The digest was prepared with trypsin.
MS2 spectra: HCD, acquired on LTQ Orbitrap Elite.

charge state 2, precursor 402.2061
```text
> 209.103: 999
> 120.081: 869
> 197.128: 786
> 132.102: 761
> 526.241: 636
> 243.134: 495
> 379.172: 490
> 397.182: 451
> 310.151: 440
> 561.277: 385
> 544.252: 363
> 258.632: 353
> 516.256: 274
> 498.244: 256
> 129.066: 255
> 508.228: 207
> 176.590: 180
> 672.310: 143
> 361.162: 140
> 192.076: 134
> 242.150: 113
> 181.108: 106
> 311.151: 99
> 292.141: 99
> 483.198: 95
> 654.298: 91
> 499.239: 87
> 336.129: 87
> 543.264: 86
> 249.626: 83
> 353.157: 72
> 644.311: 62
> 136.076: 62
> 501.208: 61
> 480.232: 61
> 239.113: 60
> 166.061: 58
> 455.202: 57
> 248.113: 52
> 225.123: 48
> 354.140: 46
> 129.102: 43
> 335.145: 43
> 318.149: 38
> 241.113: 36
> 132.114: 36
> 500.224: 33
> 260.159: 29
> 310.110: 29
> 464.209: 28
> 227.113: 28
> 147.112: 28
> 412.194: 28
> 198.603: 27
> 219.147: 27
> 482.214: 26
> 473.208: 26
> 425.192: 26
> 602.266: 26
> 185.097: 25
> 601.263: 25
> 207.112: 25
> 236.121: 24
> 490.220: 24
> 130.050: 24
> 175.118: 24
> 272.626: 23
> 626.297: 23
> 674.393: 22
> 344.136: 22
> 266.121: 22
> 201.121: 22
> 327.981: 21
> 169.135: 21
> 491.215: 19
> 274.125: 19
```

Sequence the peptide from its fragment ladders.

The precursor's neutral mass is 802.398 Da, given m/z 402.2061 and charge 2+.

Take a proton (1.007) as the start and read the b series from the N-terminus:
b2 209.103: +208.096 = possibly A + H (order not shown)
b3 310.151: +101.048 = T
b4 397.182: +87.031 = S
b5 544.252: +147.070 = F
b6 672.310: +128.058 = Q
What is left from the last b ion to MH+ less water: 113.08 = L/I

Putting the steps together: [gap 208.096]TSFQL. This is not a full sequence. Leu and Ile weigh the same, so both are written L.

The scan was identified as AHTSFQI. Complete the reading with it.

AH accounts for the 208.096 gap (calc. 208.096).
The peptide's calculated mass is 802.397 Da.

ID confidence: probable
Ion assignments: [(132.102, "y1"), (260.159, "y2"), (209.103, "b2"), (310.151, "b3"), (397.182, "b4"), (544.252, "b5"), (272.626, "b5^2"), (672.310, "b6"), (242.150, "y2-18"), (243.134, "y2-17"), (292.141, "b3-18"), (379.172, "b4-18"), (526.241, "b5-18"), (654.298, "b6-18"), (181.108, "a2"), (516.256, "a5"), (644.311, "a6"), (239.113, "int HT"), (120.081, "Imm-F")]